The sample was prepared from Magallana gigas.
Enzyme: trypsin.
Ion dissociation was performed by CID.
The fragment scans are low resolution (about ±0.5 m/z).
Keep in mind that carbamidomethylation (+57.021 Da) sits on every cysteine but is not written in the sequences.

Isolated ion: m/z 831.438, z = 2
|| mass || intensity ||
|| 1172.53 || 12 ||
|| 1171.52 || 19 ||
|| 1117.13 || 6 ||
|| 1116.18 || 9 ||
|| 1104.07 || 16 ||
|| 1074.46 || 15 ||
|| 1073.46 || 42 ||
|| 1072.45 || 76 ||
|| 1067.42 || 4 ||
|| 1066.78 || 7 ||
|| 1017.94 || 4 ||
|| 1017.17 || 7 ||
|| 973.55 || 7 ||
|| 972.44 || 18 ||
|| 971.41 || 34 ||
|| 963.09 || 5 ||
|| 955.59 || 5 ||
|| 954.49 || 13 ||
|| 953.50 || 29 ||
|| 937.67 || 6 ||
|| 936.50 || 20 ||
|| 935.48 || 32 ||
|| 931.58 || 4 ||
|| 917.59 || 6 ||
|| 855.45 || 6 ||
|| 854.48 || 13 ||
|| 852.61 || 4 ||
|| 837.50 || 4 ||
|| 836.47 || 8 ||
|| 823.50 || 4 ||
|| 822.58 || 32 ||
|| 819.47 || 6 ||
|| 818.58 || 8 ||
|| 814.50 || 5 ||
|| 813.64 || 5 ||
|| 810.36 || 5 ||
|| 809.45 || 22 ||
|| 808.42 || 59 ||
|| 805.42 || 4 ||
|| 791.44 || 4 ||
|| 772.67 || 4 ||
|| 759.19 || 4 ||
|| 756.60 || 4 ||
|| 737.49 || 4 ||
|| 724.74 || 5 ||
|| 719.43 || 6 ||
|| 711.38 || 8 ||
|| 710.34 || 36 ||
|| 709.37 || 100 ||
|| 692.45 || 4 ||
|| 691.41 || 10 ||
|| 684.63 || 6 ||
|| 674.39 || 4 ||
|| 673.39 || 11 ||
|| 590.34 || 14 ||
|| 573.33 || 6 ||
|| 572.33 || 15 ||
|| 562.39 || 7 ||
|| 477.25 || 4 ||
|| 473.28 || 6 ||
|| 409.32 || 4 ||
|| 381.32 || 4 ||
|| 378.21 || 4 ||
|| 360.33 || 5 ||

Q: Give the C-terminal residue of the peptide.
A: K (lysine).

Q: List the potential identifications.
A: LYTLVTYVPCASFK [confident, 99%]

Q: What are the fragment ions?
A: b3 378.21, y3 381.32, b4-H2O 473.28, a5 562.39, b5-H2O 572.33, b5 590.34, b6-H2O 673.39, b6 691.41, b6 isotope 692.45, y6 709.37, y6 isotope 710.34, y7-NH3 791.44, y7 808.42, y7 isotope 809.45, prec-H2O++ 822.58, b7-H2O 836.47, b7-H2O isotope 837.50, b7 854.48, b7 isotope 855.45, b8-H2O 935.48, b8-H2O isotope 936.50, b8 953.50, b8 isotope 954.49, y8 971.41, y8 isotope 972.44, y9 1072.45, y9 isotope 1073.46, y10 1171.52, y10 isotope 1172.53

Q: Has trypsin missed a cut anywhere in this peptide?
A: No missed sites.

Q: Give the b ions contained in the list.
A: b3, b5, b6, b7 and b8.